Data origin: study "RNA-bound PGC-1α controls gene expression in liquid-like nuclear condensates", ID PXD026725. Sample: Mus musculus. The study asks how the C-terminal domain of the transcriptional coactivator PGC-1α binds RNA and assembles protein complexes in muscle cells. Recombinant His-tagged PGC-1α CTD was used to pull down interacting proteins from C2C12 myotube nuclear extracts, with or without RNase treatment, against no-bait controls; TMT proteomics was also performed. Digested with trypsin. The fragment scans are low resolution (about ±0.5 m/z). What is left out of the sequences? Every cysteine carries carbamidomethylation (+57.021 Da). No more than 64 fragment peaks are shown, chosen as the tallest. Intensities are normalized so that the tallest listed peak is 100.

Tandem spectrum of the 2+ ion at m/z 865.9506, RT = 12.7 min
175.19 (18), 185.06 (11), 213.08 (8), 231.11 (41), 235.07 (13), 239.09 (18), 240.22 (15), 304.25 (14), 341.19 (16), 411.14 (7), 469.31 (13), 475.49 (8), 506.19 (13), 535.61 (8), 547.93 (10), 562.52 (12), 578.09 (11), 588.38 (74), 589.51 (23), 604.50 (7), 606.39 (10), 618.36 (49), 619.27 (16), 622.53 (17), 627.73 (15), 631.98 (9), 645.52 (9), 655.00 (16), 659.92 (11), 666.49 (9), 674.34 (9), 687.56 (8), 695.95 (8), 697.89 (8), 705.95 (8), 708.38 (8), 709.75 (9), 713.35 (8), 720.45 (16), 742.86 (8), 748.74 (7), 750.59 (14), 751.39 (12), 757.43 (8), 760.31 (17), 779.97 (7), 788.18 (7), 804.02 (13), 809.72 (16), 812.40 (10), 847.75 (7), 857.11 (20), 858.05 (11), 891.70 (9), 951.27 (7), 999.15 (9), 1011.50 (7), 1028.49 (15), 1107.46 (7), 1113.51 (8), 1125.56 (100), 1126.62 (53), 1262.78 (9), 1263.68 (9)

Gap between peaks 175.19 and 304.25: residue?
Difference 129.06, in line with glutamate (E) (residue mass 129.04).

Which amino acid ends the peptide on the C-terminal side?
Arginine, written R.

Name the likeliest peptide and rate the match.
1) IVQKHPHTGDGKEER	very high, 99%

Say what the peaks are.
175.19: y(1) | 304.25: y(2) | 618.36: y(5) | 1028.49: y(9) | 1125.56: y(10) | 631.98: y(11)++ | 695.95: y(12)++ | 809.72: y(14)++ | 213.08: b(2) | 341.19: b(3) | 469.31: b(4) | 606.39: b(5) | 1113.51: b(10) | 1011.50: y(9)-NH3 | 1107.46: y(10)-H2O | 588.38: b(5)-H2O | 185.06: a(2) | 857.11: precursor-H2O++ | 589.51: b(5)-H2O isotope | 619.27: y(5) isotope | 1126.62: y(10) isotope

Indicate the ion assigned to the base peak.
The m/z 1125.56 peak is y(10), meaning the last 10 residues (PHTGDGKEER), charge 1+.

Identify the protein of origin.
Death-associated protein 1 (Dap, Q91XC8), residues 26 to 40.

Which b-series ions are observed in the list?
b2, b3, b4, b5 and b10.

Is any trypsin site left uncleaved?
n = 2; after K4 and K12.